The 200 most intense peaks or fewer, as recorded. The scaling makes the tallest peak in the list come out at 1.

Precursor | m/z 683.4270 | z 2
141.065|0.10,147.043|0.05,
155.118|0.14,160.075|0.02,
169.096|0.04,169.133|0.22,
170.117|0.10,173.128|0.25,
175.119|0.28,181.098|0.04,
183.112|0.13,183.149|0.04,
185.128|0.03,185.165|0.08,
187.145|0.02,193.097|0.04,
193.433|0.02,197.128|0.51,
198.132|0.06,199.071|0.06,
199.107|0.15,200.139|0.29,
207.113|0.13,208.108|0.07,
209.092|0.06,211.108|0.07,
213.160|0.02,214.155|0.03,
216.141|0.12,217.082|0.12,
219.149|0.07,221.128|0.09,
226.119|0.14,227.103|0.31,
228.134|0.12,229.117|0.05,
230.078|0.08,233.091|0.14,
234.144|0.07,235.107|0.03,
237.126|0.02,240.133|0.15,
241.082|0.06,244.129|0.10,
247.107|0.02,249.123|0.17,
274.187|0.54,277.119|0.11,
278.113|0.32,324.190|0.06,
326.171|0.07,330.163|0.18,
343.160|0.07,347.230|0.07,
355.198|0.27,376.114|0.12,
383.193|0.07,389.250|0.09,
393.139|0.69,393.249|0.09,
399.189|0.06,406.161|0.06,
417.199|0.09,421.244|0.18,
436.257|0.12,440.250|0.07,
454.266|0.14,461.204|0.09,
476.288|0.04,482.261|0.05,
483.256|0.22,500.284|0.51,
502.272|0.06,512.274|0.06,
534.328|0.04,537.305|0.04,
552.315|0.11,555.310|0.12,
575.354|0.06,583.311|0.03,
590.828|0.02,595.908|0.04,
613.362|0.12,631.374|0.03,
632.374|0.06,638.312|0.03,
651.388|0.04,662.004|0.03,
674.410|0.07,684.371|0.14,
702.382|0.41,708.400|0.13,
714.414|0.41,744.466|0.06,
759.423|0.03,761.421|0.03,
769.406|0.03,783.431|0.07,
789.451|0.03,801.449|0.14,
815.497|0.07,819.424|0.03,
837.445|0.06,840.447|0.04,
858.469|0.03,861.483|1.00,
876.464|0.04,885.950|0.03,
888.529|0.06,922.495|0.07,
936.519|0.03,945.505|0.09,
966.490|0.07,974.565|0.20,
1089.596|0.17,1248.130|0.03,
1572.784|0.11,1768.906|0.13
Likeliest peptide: QPVILAGAGVLLSK 90%
Modified residues: none | Elemental formula: C63H112N16O17 | Calculated mass: 1364.8391 Da | Intensity explained: 7% | Backbone bonds with an ion: 5 of 13 | Organism: Priestia megaterium | Order taken from the database: Q1-P2, V3-L5, G7-L11, S13-K14
Peak identities:
y2 234.144
y3 347.230
y8 744.466
y9 815.497
b2 226.119
b2-H2O 208.108
b2-NH3 209.092
b4-NH3 421.244
b5-NH3 534.328
b9-H2O 789.451
b10-H2O 888.529
p-H2O^2+ 674.410
Probable co-eluting peptide: YNDIFTIPEVR (2+), giving y1 175.119, y2 274.187, b2 278.113, b3 393.139, y4 500.284, y6 714.414, y7 861.483, y8 974.565, y9 1089.596

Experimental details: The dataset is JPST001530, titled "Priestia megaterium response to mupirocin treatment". The sample was taken from Priestia megaterium NBRC 15308 = ATCC 14581. Conditions of this sample: strain: NBRC 15308 (ATCC 14581). Proteolysis: trypsin. Note that the instrument was Q Exactive.